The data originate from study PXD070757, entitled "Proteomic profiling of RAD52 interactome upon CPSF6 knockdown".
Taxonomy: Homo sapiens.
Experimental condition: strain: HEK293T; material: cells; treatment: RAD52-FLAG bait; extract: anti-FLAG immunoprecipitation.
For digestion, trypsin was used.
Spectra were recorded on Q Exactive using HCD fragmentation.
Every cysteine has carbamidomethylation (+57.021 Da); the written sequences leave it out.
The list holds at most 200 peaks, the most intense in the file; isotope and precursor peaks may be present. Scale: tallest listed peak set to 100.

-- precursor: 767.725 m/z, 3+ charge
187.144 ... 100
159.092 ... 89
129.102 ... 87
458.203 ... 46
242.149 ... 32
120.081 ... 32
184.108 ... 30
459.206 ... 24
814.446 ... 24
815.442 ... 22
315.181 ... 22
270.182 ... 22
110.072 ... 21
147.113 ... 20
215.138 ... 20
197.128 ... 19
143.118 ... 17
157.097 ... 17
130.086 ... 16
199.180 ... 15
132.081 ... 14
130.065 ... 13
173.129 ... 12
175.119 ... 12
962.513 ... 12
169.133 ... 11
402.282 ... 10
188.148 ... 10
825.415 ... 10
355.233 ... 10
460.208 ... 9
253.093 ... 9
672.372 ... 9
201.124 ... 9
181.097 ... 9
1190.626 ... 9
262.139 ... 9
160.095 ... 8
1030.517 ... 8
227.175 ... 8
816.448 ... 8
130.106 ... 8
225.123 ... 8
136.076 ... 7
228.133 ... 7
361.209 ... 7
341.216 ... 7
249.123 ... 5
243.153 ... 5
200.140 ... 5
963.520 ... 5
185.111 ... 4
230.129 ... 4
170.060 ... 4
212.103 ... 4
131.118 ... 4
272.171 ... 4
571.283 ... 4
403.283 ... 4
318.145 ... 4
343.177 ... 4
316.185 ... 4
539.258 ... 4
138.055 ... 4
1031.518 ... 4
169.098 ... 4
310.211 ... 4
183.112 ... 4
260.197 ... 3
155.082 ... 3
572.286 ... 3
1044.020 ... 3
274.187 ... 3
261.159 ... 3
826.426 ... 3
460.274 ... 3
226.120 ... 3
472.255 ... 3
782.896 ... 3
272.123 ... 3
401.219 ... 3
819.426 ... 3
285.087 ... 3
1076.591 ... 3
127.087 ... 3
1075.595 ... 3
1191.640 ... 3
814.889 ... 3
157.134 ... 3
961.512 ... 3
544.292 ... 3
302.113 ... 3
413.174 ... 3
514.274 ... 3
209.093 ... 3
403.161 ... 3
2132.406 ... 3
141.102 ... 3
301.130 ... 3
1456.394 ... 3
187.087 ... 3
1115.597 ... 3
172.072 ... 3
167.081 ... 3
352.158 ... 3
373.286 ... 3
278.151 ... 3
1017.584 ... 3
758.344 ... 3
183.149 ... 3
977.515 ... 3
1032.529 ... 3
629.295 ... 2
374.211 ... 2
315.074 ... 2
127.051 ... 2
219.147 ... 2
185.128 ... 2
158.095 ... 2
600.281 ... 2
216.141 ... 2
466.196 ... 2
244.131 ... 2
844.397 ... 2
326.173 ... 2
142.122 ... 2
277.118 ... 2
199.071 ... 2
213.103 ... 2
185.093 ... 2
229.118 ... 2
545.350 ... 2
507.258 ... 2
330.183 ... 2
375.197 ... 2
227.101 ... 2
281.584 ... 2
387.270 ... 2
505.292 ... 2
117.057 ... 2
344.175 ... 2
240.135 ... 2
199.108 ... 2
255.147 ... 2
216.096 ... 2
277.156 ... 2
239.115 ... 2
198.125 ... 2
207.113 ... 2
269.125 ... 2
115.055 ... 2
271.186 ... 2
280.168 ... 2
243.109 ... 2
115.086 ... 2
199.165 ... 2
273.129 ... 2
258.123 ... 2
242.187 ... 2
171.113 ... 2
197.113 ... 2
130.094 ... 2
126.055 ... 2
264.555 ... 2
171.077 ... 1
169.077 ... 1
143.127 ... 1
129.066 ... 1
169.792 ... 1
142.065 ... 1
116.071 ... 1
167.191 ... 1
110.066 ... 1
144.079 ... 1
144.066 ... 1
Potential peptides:
1) TLWASTFVHDIPNGSSQVVDK [90%]
Elemental formula: C103H157N27O33 | Calculated monoisotopic mass: 2300.1437 Da | Intensity explained: 38% | Bond coverage: 9 of 20 | Source protein: Isoform 3 of Zinc finger CCCH-type antiviral protein 1 (ZC3HAV1, Q7Z2W4-3) | Position in protein: 497-517 | Taxon: Homo sapiens | Residues the ladder does not order: T1-L2, S5-I11, P12-N13, G14-Q17
What each peak is: {"110.072": "immonium H", "120.081": "immonium F", "129.102": "y1-H2O", "130.086": "y1-NH3", "147.113": "y1", "159.092": "immonium W", "160.095": "immonium W 13C", "187.144": "a2", "188.148": "a2 13C", "197.128": "b2-H2O", "215.138": "b2", "216.141": "b2 13C", "244.131": "y2-H2O", "262.139": "y2", "269.125": "PNG internal", "326.173": "DIP internal", "361.209": "y3", "401.219": "b3", "460.274": "y4", "472.255": "b4", "819.426": "y8", "1030.517": "y10", "1031.518": "y10 13C", "1032.529": "y10 13C2", "1044.020": "y19²⁺"}